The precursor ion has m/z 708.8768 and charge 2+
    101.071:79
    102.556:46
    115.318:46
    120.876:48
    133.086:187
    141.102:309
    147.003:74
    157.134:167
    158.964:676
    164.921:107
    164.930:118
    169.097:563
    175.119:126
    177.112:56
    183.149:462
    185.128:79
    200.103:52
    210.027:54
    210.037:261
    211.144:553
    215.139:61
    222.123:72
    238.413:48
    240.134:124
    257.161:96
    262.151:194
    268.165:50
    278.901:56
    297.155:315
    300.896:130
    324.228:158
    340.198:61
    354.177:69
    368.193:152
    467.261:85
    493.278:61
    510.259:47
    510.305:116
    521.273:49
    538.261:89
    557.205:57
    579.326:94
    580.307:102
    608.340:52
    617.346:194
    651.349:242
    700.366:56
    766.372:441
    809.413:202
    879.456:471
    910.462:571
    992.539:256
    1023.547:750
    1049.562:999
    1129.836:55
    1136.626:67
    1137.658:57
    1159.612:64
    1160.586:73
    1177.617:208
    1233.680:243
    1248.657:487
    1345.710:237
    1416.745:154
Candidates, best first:
1) APAQGLIDLFESR (99%)
Formula: C63H101N17O20; Theoretical neutral mass: 1415.7409 Da; Precursor mass error: -1.3 ppm; Matched intensity: 50%; Bond coverage: 11 of 12; Taxon: Candidatus Nitrosocaldus; Measured neutral mass: 1415.739 Da; Residues the ladder does not order: F10-E11
Explained peaks:
imm. Q 101.071
a2 141.102
b2 169.097
y1 175.119
int. AQ 200.103
b3-H2O 222.123
b3 240.134
y2 262.151
int. PAQ 297.155
a4 340.198
int. PAQG 354.177
b4 368.193
int. PAQGL 467.261
b6-NH3 521.273
y4 538.261
y10-H2O^2 580.307
y5 651.349
parent-NH3^2 700.366
y6 766.372
y7 879.456
y8 992.539
y9 1049.562
y10-H2O 1159.612
y10-NH3 1160.586
y10 1177.617
y11 1248.657
y12 1345.710
parent 1416.745

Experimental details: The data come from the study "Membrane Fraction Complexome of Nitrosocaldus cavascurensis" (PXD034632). The sample originates from Candidatus Nitrosocaldus cavascurensis. Experimental condition: material: cell membrane fraction; medium: freshwater medium with 1 mM ammonium chloride and 1 mM pyruvate; setting: bioreactor batch culture at 68 °C, pH 7.0; extract: n-dodecyl-beta-D-maltoside solubilized membrane proteins, blue-native PAGE gel bands. Proteolysis: trypsin. The mass spectrometer used for acquisition was Q Exactive HF. These are deconvoluted peaks, so an ion of higher charge, the precursor included, can appear at its 1+ m/z.